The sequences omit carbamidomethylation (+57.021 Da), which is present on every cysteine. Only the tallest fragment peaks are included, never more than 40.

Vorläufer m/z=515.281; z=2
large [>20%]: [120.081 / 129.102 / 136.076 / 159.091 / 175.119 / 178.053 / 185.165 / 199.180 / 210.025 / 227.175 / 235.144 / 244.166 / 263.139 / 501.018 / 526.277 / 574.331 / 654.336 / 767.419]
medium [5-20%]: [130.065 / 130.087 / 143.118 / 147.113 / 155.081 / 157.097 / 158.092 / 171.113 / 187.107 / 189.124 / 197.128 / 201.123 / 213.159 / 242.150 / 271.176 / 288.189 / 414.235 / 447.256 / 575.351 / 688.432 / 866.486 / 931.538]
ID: YVLQGFFR
Match probability: 99%
PTMs: none | Molecular formula: C51H72N12O11 | Calculated monoisotopic mass: 1028.5444 Da | Share of listed intensity explained: 46% | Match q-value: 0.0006 | Protein's organism: Homo sapiens | Measured neutral mass: 1028.547 Da | Stretches of unproven order: G5-F7
Fragment assignments: [(136.076, "Y immonium"), (235.144, "a2"), (767.419, "y6"), (175.119, "y1"), (120.081, "F immonium"), (526.277, "y4"), (654.336, "y5"), (263.139, "b2"), (185.165, "int VL-CO"), (213.159, "int VL"), (242.150, "int LQ"), (866.486, "y7"), (158.092, "y1-NH3")]

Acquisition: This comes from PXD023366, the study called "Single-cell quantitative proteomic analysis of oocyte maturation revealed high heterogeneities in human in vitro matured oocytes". Biological source: Homo sapiens. The sample: material: oocyte (single cell); time: metaphase II; treatment: in vivo maturation. Digest: trypsin. The fragmentation method was HCD, and the measurements were made on Q Exactive HF.